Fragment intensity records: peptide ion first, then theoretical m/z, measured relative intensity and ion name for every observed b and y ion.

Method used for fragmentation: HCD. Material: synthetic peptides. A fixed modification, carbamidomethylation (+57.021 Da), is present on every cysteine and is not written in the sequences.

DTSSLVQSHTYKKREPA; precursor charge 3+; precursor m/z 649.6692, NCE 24
187.108	7	y2
217.082	27	b2
391.146	5	b4
496.780	2	y8 2+
504.230	5	b5
565.309	2	y9 2+
603.298	2	b6
608.825	10	y10 2+
672.855	29	y11 2+
722.389	76	y12 2+
778.931	34	y13 2+
822.447	49	y14 2+
865.963	100	y15 2+
880.950	2	b15 2+

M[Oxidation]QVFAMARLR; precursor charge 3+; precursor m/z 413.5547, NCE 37
175.119	41	y1
258.174	5	y4 2+
276.101	4	b2
288.203	11	y2
323.694	22	y5 2+
359.213	57	y6 2+
432.747	100	y7 2+
482.281	40	y8 2+
515.341	6	y4
546.311	7	y9 2+
646.382	10	y5
717.419	11	y6
864.487	8	y7

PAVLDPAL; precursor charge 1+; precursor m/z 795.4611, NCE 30
132.102	2	y1
169.097	14	b2
203.139	2	y2
268.166	21	b3
300.192	27	y3
381.250	10	b4
415.219	12	y4
496.277	100	b5
528.303	4	y5
593.329	3	b6
627.371	2	y6
664.366	10	b7

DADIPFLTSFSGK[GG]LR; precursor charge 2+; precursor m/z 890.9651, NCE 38
175.119	12	y1
187.071	47	b2
288.203	3	y2
302.098	100	b3
415.182	3	b4
512.235	1	b5
530.341	2	y3
587.362	9	y4
659.304	3	b6
674.394	18	y5
683.878	3	y11 2+
821.463	17	y6
908.495	38	y7
1009.543	65	y8
1122.627	37	y9
1269.695	17	y10
1366.748	85	y11

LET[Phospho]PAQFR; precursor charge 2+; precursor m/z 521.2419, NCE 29
175.119	7	y1
243.134	27	b2
309.672	12	y5 2+
322.187	9	y2
424.148	18	b3
450.246	12	y3
618.336	100	y5
799.350	5	y6
928.392	4	y7

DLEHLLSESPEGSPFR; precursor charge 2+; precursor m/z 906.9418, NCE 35
175.119	34	y1
229.118	18	b2
322.187	1	y2
358.161	5	b3
419.240	13	y3
495.220	100	b4
506.272	3	y4
563.294	26	y5
608.304	62	b5
692.336	3	y6
721.388	22	b6
728.365	25	y13 2+
789.389	29	y7
792.886	3	y14 2+
808.420	5	b7
849.428	4	y15 2+
876.421	39	y8
937.463	3	b8
1005.464	18	y9
1024.495	5	b9
1092.496	73	y10
1205.580	78	y11
1318.664	31	y12
1455.723	3	y13

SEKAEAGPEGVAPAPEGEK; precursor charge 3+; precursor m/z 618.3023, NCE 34
147.113	10	y1
173.092	3	b3 2+
217.082	6	b2
276.155	2	y2
280.140	3	y5 2+
315.658	1	y6 2+
333.177	14	y3
345.177	2	b3
364.185	27	y7 2+
385.688	5	b8 2+
399.703	6	y8 2+
416.214	5	b4
450.209	8	b9 2+
462.219	4	y4
478.720	12	b10 2+
528.254	2	b11 2+
542.269	2	y11 2+
545.257	6	b5
559.272	84	y5
616.294	9	b6
630.309	19	y6
673.315	25	b7
727.362	100	y7
798.399	37	y8
897.468	2	y9
899.411	5	b9
954.489	7	y10
956.432	36	b10
1055.500	6	b11
1083.532	2	y11
1126.537	2	b12

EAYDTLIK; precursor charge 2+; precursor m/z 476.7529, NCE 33
147.113	66	y1
201.087	11	b2
260.197	57	y2
373.281	22	y3
376.713	14	y6 2+
474.329	61	y4
589.356	100	y5
752.419	44	y6
823.456	6	y7

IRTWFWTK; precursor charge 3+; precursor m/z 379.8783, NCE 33
147.113	58	y1
186.124	1	b3 2+
248.160	100	y2
270.192	32	b2
279.163	3	b4 2+
291.158	2	y4 2+
371.240	29	b3
434.240	58	y3
512.772	5	y7 2+
557.319	47	b4
581.308	18	y4
704.388	10	b5

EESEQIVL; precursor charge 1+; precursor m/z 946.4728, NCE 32
231.170	15	y2
259.092	77	b2
346.124	50	b3
475.167	36	b4
603.226	100	b5
716.310	53	b6
815.378	14	b7

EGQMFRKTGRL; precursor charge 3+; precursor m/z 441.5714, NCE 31
187.071	2	b2
223.640	2	y4 2+
287.687	2	y5 2+
315.130	2	b3
345.224	13	y3
365.738	30	y6 2+
439.272	100	y7 2+
446.272	24	y4
504.792	99	y8 2+
568.821	24	y9 2+
574.367	9	y5
596.306	3	b10 2+
597.332	38	y10 2+

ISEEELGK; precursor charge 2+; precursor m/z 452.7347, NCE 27
147.113	2	y1
201.123	14	b2
204.134	6	y2
317.218	7	y3
396.193	1	y7 2+
446.261	4	y4
575.304	10	y5
588.251	2	b5
704.346	37	y6
791.378	100	y7